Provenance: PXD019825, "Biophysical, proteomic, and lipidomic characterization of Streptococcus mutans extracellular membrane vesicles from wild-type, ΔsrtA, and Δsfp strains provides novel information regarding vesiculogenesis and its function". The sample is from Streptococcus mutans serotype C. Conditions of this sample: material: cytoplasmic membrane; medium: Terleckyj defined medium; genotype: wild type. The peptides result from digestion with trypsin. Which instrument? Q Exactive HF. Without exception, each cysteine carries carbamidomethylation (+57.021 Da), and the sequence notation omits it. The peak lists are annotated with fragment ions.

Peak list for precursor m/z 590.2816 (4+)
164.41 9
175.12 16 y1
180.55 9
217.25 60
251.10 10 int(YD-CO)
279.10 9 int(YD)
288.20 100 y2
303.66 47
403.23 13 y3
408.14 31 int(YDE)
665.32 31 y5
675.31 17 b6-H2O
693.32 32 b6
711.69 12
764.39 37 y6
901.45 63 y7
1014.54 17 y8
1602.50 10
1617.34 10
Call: FKSDNTIYDEMLHVFDDLR
Reliability: probable, 90%
PTMs: none
Molecular formula: C105H156N26O34S
Calculated mass: 2357.0998 Da
Intensity explained: 70%
Cleavages seen: 8 of 18
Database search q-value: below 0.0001
Observed mass: 2357.097 Da